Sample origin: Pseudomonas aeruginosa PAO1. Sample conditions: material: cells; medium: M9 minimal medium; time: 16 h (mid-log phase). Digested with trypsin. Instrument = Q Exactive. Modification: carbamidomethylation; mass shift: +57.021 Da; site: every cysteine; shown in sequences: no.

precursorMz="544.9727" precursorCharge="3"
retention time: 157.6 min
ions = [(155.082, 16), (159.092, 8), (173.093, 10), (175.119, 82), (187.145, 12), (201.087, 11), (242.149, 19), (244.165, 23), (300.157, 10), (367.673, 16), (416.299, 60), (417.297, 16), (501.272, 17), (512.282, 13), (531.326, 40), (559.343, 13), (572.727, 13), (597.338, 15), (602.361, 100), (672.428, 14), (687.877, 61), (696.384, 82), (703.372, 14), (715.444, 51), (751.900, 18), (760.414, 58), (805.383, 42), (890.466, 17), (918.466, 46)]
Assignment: LQQNVEALLADLKR and a sodium ion in place of a proton (+21.982 Da), position not fixed by the fragments
ID confidence: 90%
Lower-ranked matches: nothing close
From protein: Large ribosomal subunit protein uL1 (rplA, Q9HWC6)
Ion assignments:
- y(5), 602.361
- y(12) 2+, 696.384
- y(1), 175.119
- y(12)-NH3 2+, 687.877
- y(3), 416.299
- y(13) 2+, 760.414
- y(6), 715.444
- b(8), 918.466
- b(7), 805.383
- y(4), 531.326
- b(2), 242.149
- y(13)-NH3 2+, 751.900
- a(8), 890.466
- internal LAD, 300.157